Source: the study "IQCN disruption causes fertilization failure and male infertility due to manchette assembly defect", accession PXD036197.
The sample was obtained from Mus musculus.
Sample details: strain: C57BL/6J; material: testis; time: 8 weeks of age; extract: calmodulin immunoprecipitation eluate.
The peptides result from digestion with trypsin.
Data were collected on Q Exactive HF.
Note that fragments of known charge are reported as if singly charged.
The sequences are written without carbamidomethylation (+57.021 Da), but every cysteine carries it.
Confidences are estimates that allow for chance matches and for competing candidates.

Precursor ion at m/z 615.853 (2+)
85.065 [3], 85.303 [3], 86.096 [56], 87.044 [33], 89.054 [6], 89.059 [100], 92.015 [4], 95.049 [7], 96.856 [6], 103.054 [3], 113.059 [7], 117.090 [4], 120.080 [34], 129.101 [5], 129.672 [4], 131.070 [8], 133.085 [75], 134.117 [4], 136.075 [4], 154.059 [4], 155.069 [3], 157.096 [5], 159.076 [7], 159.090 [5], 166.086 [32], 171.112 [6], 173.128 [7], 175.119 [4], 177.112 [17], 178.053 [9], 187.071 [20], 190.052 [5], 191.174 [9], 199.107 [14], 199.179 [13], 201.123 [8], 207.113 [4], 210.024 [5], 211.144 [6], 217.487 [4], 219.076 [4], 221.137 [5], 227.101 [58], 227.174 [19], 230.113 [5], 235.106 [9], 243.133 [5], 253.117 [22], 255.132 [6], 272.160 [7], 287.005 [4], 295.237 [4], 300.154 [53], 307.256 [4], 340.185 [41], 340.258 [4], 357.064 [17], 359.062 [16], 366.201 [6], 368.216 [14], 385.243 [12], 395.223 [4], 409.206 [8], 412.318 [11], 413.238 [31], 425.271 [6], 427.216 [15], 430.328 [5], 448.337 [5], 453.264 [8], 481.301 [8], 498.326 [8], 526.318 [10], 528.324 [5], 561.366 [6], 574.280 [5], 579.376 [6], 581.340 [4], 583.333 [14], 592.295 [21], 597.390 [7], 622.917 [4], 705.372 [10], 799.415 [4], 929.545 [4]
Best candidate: GEILLLPELSF
Conf.: secure
Modifications: none
Chemical formula: C59H95N11O17
Calculated mass: 1229.6907 Da
Explained intensity: 38%
Backbone bonds with an ion: 8 of 10
Organism: Mus musculus
Observed mass: 1229.691 Da
Termini: one end was not made by the enzyme
Peak identities: [(86.096, "imm. L/I"), (120.080, "imm. F"), (159.076, "a2"), (166.086, "y1"), (187.071, "b2"), (235.106, "y2-H2O"), (253.117, "y2"), (272.160, "a3"), (300.154, "b3"), (340.185, "int LPE"), (340.258, "int ILL"), (366.201, "y3"), (385.243, "a4"), (395.223, "b4-H2O"), (413.238, "b4"), (427.216, "int PELS"), (498.326, "a5"), (526.318, "b5"), (574.280, "y5-H2O"), (592.295, "y5"), (705.372, "y6")]